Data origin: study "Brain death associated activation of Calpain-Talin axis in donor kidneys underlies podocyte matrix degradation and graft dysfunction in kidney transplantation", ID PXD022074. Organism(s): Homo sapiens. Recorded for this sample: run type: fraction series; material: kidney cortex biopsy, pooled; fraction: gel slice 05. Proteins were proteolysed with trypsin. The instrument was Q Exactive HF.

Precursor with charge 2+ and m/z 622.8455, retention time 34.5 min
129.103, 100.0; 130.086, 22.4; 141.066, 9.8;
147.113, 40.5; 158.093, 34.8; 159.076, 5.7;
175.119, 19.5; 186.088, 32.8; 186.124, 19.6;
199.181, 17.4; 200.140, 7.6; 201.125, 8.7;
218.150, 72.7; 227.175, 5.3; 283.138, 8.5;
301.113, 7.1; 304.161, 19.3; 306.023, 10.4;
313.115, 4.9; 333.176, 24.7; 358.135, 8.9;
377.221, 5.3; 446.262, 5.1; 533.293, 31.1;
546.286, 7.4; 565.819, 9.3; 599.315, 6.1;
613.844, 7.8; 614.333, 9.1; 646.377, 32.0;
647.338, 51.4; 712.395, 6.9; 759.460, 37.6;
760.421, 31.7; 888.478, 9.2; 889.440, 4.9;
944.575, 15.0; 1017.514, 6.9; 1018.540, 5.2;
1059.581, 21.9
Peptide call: NADGKIISLDAK (firm)
Mods: none
Precursor error: -0.6 ppm
Backbone bonds with an ion: 11 of 11
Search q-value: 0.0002
Protein: Bifunctional glutamate/proline--tRNA ligase (EPRS1, P07814)
Protein positions: 582-593
Organism: Homo sapiens
Residues the ladder does not order: none
Explained peaks: 129.10 [y1-H2O]; 130.09 [y1-NH3]; 147.11 [y1]; 158.09 [a2]; 186.09 [b2]; 186.12 [GK internal]; 199.18 [II-CO internal]; 200.14 [y2-H2O]; 201.13 [y2-NH3]; 218.15 [y2]; 227.18 [II internal]; 301.11 [b3]; 333.18 [y3]; 358.14 [b4]; 446.26 [y4]; 533.29 [y5]; 565.82 [y11++]; 599.32 [b6]; 613.84 [precursor-H2O++]; 614.33 [precursor-NH3++]; 646.38 [y6]; 712.40 [b7]; 759.46 [y7]; 944.58 [y9]